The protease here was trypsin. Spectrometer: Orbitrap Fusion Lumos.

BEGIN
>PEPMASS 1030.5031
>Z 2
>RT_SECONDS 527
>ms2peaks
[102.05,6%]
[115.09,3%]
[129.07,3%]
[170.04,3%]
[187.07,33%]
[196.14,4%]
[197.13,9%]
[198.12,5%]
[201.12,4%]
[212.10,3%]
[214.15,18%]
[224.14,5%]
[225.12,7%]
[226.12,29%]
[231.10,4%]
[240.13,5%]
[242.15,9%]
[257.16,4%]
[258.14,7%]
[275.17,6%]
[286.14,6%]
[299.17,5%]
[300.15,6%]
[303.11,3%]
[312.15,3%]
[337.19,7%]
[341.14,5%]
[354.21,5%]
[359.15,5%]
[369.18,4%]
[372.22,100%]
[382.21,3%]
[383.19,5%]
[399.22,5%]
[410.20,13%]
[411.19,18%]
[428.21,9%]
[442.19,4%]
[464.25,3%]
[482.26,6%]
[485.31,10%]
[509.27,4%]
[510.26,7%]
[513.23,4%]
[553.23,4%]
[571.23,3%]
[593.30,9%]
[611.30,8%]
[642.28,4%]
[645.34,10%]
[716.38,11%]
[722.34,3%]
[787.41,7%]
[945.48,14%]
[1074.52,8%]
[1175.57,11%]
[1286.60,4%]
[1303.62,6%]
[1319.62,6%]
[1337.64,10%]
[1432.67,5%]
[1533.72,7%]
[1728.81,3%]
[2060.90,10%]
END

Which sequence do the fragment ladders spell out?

Given a precursor m/z of 1030.5031 and a charge of 2+, the neutral mass equals 2058.992 Da.

y ladder from the C-terminus, baseline water + proton = 19.018:
y2 275.17: +256.15 = tentatively K + Q, order unknown
y3 372.22: +97.05 = P
y4 485.31: +113.09 = L/I
y5 645.34: +160.03 = C(+57.02)
y6 716.38: +71.04 = A
y7 787.41: +71.03 = A
y9 945.48: +158.07 = tentatively A + S, or G + T, order unknown
y10 1074.52: +129.04 = E
y11 1175.57: +101.05 = T
y12 1303.62: +128.05 = Q
y13 1432.67: +129.05 = E
y14 1533.72: +101.05 = T
Final y -> MH+: 526.28 = residues left unassigned

b ladder from the N-terminus, baseline proton = 1.007:
b2 242.15: +241.14 = tentatively L/I + Q, order unknown
b3 299.17: +57.02 = G
b4 428.21: +129.04 = E

Joining the ladders at b 428.21 and y 1533.72: 99.08 = V

Result: [241.14]GEVTEQTE[158.07]AAC(cam)LP[256.15], incomplete where a mass is shown. L is written for L/I.

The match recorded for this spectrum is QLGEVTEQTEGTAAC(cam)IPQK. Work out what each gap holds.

The gap of 241.14 is QL, calculated 241.143.
The gap of 158.07 is GT, calculated 158.069.
The gap of 256.15 is QK, calculated 256.154.
Calculated mass 2058.989 Da; observed 2058.992 Da.

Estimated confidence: 99%
Peak annotations:
y2: 275.17
y3: 372.22
y4: 485.31
y5: 645.34
y6: 716.38
y7: 787.41
y9: 945.48
y10: 1074.52
y11: 1175.57
y12: 1303.62
y13: 1432.67
y14: 1533.72
b2: 242.15
b3: 299.17
b4: 428.21
y2-H2O: 257.16
y2-NH3: 258.14
y3-H2O: 354.21
y12-NH3: 1286.60
b2-H2O: 224.14
b2-NH3: 225.12
b4-H2O: 410.20
b4-NH3: 411.19
b5-H2O: 509.27
b5-NH3: 510.26
b6-NH3: 611.30
a2: 214.15
int GE: 187.07
int PQ-CO: 198.12
int VT: 201.12
int PQ: 226.12
int TE: 231.10
int GEV: 286.14
int LGE: 300.15
int AAC(cam): 303.11
int TEQ-H2O: 341.14
int TEQ: 359.15
int LGEV: 399.22
immonium E: 102.05